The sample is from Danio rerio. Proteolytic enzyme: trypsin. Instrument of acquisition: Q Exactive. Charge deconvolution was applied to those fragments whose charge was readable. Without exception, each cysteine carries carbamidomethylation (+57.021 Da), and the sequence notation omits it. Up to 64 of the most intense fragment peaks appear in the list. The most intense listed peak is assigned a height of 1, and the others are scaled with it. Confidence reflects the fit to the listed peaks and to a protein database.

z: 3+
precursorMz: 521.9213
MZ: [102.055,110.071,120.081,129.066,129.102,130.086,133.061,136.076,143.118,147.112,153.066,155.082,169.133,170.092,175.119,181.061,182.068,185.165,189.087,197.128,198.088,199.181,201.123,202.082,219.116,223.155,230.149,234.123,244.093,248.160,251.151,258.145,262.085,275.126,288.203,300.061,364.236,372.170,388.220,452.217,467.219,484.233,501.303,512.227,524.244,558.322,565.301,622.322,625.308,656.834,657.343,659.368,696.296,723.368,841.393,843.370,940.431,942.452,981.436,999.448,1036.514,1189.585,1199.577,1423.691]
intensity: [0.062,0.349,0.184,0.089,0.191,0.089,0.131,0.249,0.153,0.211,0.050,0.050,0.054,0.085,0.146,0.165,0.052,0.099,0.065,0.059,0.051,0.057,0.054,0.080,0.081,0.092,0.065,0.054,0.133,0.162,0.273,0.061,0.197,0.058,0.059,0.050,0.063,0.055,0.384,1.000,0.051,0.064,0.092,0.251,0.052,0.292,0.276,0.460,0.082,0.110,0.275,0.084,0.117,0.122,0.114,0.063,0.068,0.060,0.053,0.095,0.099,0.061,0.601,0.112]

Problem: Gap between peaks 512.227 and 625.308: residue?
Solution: They sit 113.081 apart, and that matches leucine or isoleucine (L/I) (residue mass 113.084).

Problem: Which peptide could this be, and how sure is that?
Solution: {"NM(ox)LHITDTGIGM(ox)TK": 0.99}

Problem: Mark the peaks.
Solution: [(110.071, "imm H"), (129.102, "y(1)-H2O"), (130.086, "y(1)-NH3"), (147.112, "y(1)"), (198.088, "b(2)-CH4SO"), (230.149, "y(2)-H2O"), (248.160, "y(2)"), (262.085, "b(2)"), (364.236, "internal LHI"), (388.220, "y(4)-CH4SO"), (452.217, "y(4)"), (484.233, "a(4)"), (501.303, "y(5)-CH4SO"), (512.227, "b(4)"), (558.322, "y(6)-CH4SO"), (565.301, "y(5)"), (622.322, "y(6)"), (625.308, "b(5)"), (659.368, "y(7)-CH4SO"), (723.368, "y(7)"), (841.393, "b(7)"), (981.436, "b(9)-H2O"), (999.448, "b(9)"), (1189.585, "y(11)")]

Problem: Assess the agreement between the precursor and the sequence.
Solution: We calculate m/z 521.9217, so the error is -0.8 ppm.

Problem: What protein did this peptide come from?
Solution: Endoplasmin (hsp90b1, Q7T3L3), residues 143 to 156.

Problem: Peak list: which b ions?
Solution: b2, b4, b5, b7 and b9.

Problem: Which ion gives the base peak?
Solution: It is y(4) at m/z 452.217: the last 4 residues (GMTK), charge 1+.